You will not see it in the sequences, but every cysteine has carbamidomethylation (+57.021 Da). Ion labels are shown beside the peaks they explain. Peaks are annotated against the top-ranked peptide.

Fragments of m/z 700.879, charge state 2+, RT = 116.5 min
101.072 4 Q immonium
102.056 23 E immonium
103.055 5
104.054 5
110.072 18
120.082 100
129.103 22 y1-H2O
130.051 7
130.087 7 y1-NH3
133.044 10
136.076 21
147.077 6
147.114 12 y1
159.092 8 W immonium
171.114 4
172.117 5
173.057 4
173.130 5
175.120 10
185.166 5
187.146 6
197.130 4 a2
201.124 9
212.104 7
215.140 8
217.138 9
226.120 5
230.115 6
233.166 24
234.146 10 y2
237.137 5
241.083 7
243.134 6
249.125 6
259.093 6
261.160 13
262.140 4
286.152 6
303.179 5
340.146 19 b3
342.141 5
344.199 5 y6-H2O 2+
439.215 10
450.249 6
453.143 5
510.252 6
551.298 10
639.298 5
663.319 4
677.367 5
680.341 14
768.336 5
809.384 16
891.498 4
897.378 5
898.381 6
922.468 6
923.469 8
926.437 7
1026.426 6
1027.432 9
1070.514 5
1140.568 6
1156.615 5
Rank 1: (pyro)-QLDKEVVSWVSK
Posterior probability: 90%
Runners-up: nothing close
Modified residues: cyclisation to pyroglutamate on the N-terminus | Theoretical neutral mass: 1399.7347 Da | Explained intensity: 19% | Backbone bonds with an ion: 3 of 11 | Precursor neutral mass: 1399.743 Da

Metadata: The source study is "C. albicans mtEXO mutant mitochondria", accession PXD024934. The biological source of the sample is Candida albicans. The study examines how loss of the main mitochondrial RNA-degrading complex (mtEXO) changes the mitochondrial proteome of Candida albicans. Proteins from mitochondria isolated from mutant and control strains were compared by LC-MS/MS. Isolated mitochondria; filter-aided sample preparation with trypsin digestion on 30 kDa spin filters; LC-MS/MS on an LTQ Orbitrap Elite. Sample details: material: isolated mitochondria; extract: FASP trypsin digest. The peptides result from digestion with trypsin. Instrument = LTQ Orbitrap Elite; fragmentation = HCD.